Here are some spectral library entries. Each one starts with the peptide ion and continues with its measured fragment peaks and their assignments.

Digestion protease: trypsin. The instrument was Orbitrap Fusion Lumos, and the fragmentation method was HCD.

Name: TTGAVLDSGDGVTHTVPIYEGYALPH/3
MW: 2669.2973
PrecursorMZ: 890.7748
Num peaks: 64
110.071 10 imm(H)
130.086 14
136.075 7 imm(Y)
156.076 29 y1
157.097 9 GV internal
159.076 5 TG internal
175.107 20 a2
183.149 8 PI-CO internal
185.092 14 b2-H2O
203.102 19 b2
211.144 6 PI internal
228.134 12 GAV internal
230.113 15 TGA internal
235.119 58 y2-H2O
242.113 30 b3-H2O
253.129 100 y2
260.124 20 b3
272.171 12
287.135 5
301.187 5
303.166 14 a4
313.150 20 b4-H2O
329.182 8 TGAV internal
331.161 43 b4
366.213 8 y3
385.208 5
385.255 5
394.208 10
402.234 12 a5
412.219 23 b5-H2O
430.229 21 b5
437.250 5 y4
503.249 5 PIYE internal
507.292 5
525.302 9 b6-H2O
560.270 4 PIYEG internal
580.292 7 y10++
657.334 10 y6
681.355 7
719.338 6
747.376 6
772.371 11
783.336 16
786.376 5 y7
794.371 10
836.389 4
854.397 5
882.394 5
907.455 12
949.440 10 y8
951.419 6
969.425 6
983.445 5
1006.986 8 y19++
1059.445 7
1064.501 20 y20++
1082.507 12
1121.041 14 y21++
1159.574 30 y10
1170.575 6 y22++
1234.601 4 y24++
1258.642 5 y11
1875.861 5
1988.945 5
Probability correct: 99%

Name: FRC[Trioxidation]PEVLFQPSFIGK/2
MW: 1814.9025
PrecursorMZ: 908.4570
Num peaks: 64
120.081 8 imm(F)
129.102 12 y1-H2O
136.075 16
147.112 8 y1
171.113 7 IG internal
175.118 15
178.277 12
201.123 7
202.622 6
204.134 27 y2
249.159 6
251.052 12
274.121 8
287.150 24 b2-NH3
304.177 37 b2
317.218 10 y3
332.160 11 PSF internal
336.097 21
347.219 89
409.219 17
417.251 11
421.157 16
430.089 6
443.191 6
445.244 12 PSFI internal
455.170 92 b3
464.286 15 y4
508.288 12
629.340 17
637.330 7
648.372 100 y6
653.273 13 a5
672.376 8 y12-H2O++
681.266 32 b5
698.363 14
708.367 20
720.370 8
735.318 8
738.303 7
752.335 16 a6
758.418 7 y7-H2O
759.405 21 y7-NH3
762.322 13 b6-H2O
776.429 9 y7
780.334 48 b6
812.357 29
818.438 7
821.453 10
859.924 6
892.487 12
893.419 9 b7
898.931 8
923.497 17 y8
946.467 7
993.530 9
1030.556 7
1036.581 59 y9
1080.567 12
1135.649 12 y10
1140.535 8
1194.608 9
1281.639 16
1361.742 25 y12
1373.589 7
Probability correct: 90%